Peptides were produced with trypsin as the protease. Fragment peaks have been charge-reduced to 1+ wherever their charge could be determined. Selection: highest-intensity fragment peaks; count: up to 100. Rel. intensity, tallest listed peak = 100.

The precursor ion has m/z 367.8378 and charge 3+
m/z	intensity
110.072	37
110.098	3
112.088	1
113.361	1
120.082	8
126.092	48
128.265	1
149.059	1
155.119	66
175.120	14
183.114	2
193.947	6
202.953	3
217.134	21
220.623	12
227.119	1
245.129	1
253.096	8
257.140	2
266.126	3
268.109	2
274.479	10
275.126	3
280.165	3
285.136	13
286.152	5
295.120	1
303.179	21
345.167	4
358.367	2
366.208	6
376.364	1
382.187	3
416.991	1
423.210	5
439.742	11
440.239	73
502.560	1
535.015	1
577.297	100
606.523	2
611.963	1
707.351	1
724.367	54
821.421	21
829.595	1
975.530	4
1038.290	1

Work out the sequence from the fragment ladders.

For the precursor at m/z 367.8378 in charge state 3+, the neutral mass is 1100.492 Da.

The y ladder begins at 19.018 (water plus a proton) and is read from the C-terminus:
y1 175.120: +156.102 = R
y2 303.179: +128.059 = Q
y3 440.239: +137.060 = H
y4 577.297: +137.058 = H
y5 724.367: +147.070 = F
y6 821.421: +97.054 = P
What remains between the final y ion and the whole peptide (MH+)? 280.08 = a stretch that the mass alone does not identify

Combined: <gap 280.08>PFHHQR. These steps give only the mass of each gap.

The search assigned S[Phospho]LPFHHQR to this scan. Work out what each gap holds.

Gap 280.08 -> S[Phospho]L (280.082)
The peptide's calculated mass is 1100.492 Da.

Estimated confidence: 99%
What each peak is:
110.07 → Imm-H
112.09 → Imm-R-NH3
120.08 → Imm-F
175.12 → y1
183.11 → b2-H3PO4
217.13 → int. PF-CO
220.62 → y3++
245.13 → int. PF
253.10 → a2
257.14 → int. FH-CO
266.13 → int. HQ
274.48 → y6+++
275.13 → int. HH
280.17 → b3-H3PO4
285.14 → int. FH
286.15 → y2-NH3
303.18 → y2
382.19 → int. PFH
423.21 → y3-NH3
440.24 → y3
577.30 → y4
724.37 → y5
821.42 → y6